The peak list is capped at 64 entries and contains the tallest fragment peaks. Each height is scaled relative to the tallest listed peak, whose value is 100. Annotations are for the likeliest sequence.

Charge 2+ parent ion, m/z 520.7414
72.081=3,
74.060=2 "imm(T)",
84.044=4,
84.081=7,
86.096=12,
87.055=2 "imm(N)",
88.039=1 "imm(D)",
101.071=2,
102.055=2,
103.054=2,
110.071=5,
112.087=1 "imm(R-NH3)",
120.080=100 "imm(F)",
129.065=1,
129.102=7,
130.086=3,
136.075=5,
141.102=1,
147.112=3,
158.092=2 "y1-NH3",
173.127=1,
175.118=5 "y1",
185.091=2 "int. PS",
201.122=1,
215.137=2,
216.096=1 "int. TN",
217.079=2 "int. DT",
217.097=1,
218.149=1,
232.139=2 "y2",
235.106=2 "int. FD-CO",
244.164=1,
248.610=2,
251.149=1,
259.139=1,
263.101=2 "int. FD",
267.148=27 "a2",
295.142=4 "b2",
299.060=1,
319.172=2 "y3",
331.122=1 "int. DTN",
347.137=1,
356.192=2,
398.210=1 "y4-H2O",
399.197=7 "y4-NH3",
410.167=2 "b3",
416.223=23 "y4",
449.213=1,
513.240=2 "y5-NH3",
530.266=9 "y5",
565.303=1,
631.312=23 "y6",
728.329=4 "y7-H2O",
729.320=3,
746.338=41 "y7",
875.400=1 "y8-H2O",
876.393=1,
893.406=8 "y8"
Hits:
1. FFDTNPSGR - firm, 99%
Modified residues: none; Chemical formula: C46H65N13O15; Calculated monoisotopic mass: 1039.4723 Da; Precursor mass error: -3.9 ppm; Explained intensity: 78%; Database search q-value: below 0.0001; Source protein: ABCC9 (MEDL_63828, A0A8S3VBW3); Residues: 1152-1160; Organism: Mytilus edulis; Neutral mass: 1039.468 Da; Residues the ladder does not order: none

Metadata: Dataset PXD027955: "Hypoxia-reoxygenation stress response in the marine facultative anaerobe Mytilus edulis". Species sampled: Mytilus edulis. Conditions of this sample: material: digestive gland mitochondria; extract: phosphoprotein enrichment; treatment: hypoxia-reoxygenation (10 min anoxia, 15 min reoxygenation). The peptides come from proteins digested with trypsin. Note that the instrument was Q Exactive.